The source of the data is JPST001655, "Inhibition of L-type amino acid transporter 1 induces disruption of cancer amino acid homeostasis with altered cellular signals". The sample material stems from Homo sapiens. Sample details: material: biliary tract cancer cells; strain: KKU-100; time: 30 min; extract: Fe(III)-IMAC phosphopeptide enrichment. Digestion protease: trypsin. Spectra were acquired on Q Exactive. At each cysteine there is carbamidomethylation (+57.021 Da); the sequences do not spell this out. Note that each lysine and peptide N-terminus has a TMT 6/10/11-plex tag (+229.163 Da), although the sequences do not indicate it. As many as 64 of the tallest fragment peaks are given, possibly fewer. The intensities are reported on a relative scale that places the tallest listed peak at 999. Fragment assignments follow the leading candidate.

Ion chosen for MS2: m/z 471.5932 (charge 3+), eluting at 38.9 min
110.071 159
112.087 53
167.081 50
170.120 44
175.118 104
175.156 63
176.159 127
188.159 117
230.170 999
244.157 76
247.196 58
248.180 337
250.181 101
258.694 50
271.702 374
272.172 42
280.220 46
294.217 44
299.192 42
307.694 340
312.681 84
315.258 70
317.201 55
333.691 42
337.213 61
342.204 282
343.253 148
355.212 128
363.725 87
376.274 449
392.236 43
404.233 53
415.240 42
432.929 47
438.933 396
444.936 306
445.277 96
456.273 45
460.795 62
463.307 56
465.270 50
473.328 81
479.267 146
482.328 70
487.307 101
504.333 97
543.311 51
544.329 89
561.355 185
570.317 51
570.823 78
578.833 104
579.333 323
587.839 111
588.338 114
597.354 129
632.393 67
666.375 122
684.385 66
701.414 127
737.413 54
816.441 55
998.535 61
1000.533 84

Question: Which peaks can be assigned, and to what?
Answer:
* 112.087 = R-NH3 immonium
* 230.170 = intact tag
* 244.157 = y2-NH3++
* 250.181 = b2++
* 307.694 = b3++
* 315.258 = a1
* 342.204 = b4-H3PO4++
* 343.253 = b1
* 376.274 = y1
* 438.933 = precursor-H3PO4+++
* 482.328 = b2-NH3
* 487.307 = y2-NH3
* 504.333 = y2
* 544.329 = y3-NH3
* 561.355 = y3
* 597.354 = b3-NH3
* 632.393 = y4
* 701.414 = y5-H3PO4
* 816.441 = y6-H3PO4

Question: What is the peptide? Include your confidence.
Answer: IRDS(+79.97)AGQK (confident, 99%)

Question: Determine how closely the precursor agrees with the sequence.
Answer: The theoretical value, m/z 471.5936, yields a relative error of -0.9 ppm.

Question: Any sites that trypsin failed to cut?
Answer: n = 1; after R2.

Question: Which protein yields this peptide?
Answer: 6-phosphogluconate dehydrogenase, decarboxylating (PGD, P52209), residues 254 to 261.